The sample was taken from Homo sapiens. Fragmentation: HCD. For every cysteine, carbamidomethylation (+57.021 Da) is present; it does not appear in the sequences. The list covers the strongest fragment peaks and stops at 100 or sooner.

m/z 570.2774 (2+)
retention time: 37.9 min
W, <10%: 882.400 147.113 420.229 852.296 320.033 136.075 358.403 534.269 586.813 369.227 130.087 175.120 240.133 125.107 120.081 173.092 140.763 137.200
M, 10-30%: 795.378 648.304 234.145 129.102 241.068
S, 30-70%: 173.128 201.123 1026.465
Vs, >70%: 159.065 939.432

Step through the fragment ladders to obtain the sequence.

The precursor ion (m/z 570.2774, charge 2+) has a neutral mass of 1138.540 Da.

The y ions, taken from the C-terminus, build up from water plus a proton (19.018):
y1 147.113: +128.095 = K
y2 234.145: +87.032 = S
y4 534.269: +300.124 = possibly H + Y, or N + W (order not shown)
y5 648.304: +114.035 = N
y6 795.378: +147.074 = F
y8 939.432: +144.054 = possibly G + S (order not shown)
y9 1026.465: +87.033 = S
Last y ion to MH+: 113.08 = L/I

Partial sequence: LS[144.054 Da]FN[300.124 Da]SK. Read L as L or I.

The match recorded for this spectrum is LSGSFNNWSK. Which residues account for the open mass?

The gap of 144.054 is GS, calculated 144.053.
The gap of 300.124 is NW, calculated 300.122.
Whole peptide: calculated 1138.541 Da, measured 1138.540.

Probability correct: 0.99
Identified fragments:
- y8, 939.432
- a2, 173.128
- b2, 201.123
- y9, 1026.465
- y6, 795.378
- y5, 648.304
- y2, 234.145
- y1-H2O, 129.102
- y1, 147.113
- y4, 534.269
- y1-NH3, 130.087
- b3-H2O, 240.133
- immonium F, 120.081